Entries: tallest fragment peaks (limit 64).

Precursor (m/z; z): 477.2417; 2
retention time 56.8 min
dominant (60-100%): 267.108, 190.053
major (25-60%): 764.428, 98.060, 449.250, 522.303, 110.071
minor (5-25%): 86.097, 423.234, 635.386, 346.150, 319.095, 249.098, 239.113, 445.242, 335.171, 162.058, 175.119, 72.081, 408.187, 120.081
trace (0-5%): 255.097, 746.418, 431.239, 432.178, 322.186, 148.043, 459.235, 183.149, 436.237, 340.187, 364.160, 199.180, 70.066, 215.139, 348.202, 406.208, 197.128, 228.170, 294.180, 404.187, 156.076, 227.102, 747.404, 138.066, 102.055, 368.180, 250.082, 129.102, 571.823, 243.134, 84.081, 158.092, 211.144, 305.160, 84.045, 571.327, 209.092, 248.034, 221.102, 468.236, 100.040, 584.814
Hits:
1) [Acetyl]-M[Oxidation]ELVTFR [0.99]
Modifications: acetylation on the N-terminus and oxidation on M1
Theoretical neutral mass: 952.4688 Da
Intensity explained: 49%
Cleavages seen: 6 of 6
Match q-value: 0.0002
Protein match: Zinc finger protein 595 (ZNF595, Q8IYB9)
Protein's organism: Homo sapiens
Order taken from the database: none
Peak identities:
- 72.08: Imm-V
- 84.05: Imm-E-H2O
- 86.10: Imm-L/I
- 102.06: Imm-E
- 120.08: Imm-F
- 158.09: y1-NH3
- 162.06: a1
- 175.12: y1
- 190.05: b1
- 215.14: int EL-CO
- 243.13: int EL
- 255.10: b2-CH4SO
- 305.16: y2-NH3
- 319.10: b2
- 322.19: y2
- 368.18: b3-CH4SO
- 404.19: a3
- 406.21: y3-NH3
- 423.23: y3
- 432.18: b3
- 445.24: p-CH4SO++
- 468.24: p-H2O++
- 522.30: y4
- 635.39: y5
- 746.42: y6-H2O
- 747.40: y6-NH3
- 764.43: y6

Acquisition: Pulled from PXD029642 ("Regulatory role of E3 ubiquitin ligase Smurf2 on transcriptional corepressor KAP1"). The biological source of the sample is Homo sapiens. Digest: trypsin. Fragment spectra were generated by HCD and measured on Q Exactive.